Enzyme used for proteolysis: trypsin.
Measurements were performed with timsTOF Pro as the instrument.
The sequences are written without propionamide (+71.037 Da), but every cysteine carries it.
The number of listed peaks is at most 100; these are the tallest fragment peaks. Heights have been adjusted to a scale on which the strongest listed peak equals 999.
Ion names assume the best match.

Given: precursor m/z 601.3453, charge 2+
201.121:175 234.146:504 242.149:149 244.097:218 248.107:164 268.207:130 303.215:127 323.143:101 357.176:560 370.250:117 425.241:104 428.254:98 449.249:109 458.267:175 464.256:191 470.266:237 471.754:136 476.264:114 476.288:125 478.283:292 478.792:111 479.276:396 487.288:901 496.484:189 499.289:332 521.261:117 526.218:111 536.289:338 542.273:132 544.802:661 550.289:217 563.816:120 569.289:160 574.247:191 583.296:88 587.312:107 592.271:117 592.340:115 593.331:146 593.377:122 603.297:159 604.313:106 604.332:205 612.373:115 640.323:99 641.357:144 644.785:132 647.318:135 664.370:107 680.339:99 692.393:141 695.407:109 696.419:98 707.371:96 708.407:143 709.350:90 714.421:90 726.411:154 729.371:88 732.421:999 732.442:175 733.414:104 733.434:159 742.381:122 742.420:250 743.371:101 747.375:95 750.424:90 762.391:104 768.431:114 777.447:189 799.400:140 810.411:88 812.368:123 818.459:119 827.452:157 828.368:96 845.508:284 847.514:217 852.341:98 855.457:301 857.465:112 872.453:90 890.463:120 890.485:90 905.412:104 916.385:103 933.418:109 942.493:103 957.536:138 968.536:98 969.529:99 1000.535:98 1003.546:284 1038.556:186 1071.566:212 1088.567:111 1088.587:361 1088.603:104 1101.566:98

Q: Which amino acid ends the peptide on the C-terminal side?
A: Lysine, written K.

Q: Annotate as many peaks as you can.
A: 234.15 y2+ | 476.26 y4+ | 604.33 y5+ | 732.42 y6+ | 845.51 y7+ | 487.29 y8++ | 1088.59 y9+ | 544.80 y9++ | 357.18 b3+ | 470.27 b4+ | 726.41 b6+ | 855.46 b7+ | 968.54 b8+ | 458.27 y4-H2O+ | 587.31 y5-NH3+ | 714.42 y6-H2O+ | 478.28 y8-H2O++ | 1071.57 y9-NH3+ | 536.29 y9-NH3++ | 708.41 b6-H2O+ | 1038.56 b9-NH3+ | 201.12 a2+ | 592.34 precursor-H2O++ | 242.15 int QL | 499.29 int LKQE

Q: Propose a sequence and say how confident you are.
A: IDQLKQELSK (confidence 99%)